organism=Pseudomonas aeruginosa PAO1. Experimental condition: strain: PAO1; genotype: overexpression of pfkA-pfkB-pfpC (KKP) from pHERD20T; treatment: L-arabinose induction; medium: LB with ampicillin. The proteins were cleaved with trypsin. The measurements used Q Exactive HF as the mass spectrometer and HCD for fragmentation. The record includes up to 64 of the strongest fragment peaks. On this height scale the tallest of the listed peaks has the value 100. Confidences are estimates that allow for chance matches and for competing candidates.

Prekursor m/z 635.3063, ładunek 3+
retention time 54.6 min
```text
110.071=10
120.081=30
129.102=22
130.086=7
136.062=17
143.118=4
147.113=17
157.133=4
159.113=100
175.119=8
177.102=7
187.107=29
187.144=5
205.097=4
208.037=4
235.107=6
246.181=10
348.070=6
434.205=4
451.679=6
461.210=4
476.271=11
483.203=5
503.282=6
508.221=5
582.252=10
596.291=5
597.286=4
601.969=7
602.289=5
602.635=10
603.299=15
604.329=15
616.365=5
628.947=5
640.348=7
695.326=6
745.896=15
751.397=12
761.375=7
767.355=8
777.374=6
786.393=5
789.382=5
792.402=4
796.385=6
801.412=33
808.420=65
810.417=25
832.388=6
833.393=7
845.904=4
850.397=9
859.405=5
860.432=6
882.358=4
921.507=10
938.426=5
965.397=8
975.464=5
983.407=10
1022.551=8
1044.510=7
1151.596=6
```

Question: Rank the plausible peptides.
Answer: SVET(+79.97)QKETLGFQTEVK (99%)

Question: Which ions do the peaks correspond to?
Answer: 120.08 [Imm-F], 129.10 [y1-H2O], 130.09 [y1-NH3], 147.11 [y1], 159.11 [a2], 177.10 [internal GF-CO], 187.11 [b2], 205.10 [internal GF], 246.18 [y2], 434.21 [internal GFQT], 476.27 [y4], 483.20 [b8-H2O 2+], 604.33 [y5], 640.35 [y11 2+], 745.90 [y13-H3PO4 2+], 751.40 [y6], 808.42 [y7], 810.42 [y14-H3PO4 2+], 850.40 [y14-H2O 2+], 859.41 [y14 2+], 882.36 [b7], 921.51 [y8], 965.40 [b8-H2O], 983.41 [b8], 1022.55 [y9], 1151.60 [y10]

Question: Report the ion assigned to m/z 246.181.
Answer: m/z 246.181 is assigned as y2, that is, the last 2 residues (VK), charge 1+.

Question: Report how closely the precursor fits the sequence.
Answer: Error in ppm: -0.3 (calculated m/z 635.3065).